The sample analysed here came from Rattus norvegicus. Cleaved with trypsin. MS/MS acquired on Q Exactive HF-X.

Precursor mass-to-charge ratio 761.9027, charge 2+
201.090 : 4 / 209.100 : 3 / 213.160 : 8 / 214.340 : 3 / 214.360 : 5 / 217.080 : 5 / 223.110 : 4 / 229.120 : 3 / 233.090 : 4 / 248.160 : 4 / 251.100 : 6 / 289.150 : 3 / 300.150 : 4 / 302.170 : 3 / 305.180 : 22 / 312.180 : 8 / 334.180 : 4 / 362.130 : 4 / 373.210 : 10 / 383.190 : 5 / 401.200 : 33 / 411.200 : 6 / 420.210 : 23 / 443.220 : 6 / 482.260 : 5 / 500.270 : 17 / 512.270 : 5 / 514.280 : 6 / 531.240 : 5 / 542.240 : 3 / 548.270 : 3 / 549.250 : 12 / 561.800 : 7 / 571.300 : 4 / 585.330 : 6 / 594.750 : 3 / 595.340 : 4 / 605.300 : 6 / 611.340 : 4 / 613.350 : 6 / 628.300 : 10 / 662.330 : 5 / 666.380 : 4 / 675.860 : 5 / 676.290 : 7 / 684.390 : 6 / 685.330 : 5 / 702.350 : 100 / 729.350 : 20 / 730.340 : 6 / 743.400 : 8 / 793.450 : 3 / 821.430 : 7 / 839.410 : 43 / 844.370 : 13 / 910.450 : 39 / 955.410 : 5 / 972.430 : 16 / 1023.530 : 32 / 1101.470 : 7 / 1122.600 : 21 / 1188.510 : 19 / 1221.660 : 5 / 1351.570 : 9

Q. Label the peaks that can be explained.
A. y6 (548.270); y7 +G (605.300); y8 +P (702.350); y9 +H (839.410); y9^2 (420.210); y10 +A (910.450); y11 +L (1023.530); y11^2 (512.270); y12 +V (1122.600); y12^2 (561.800); y13 +V (1221.660); y13^2 (611.340); y14^2 +E (675.860); b4 (401.200); b5 +V (500.270); b6 +L (613.350); b7 +A (684.390); y8-NH3 (685.330); y9-H2O^2 (411.200); b4-H2O (383.190); b5-H2O (482.260); b6-H2O (595.340); b7-H2O (666.380); a4 (373.210); int(VL) (213.160)

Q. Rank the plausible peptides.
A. TAEVVLAHPGGGSTAR
Confidence in the match: 99%
Not ruled out: none

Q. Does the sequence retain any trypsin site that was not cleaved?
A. None were missed.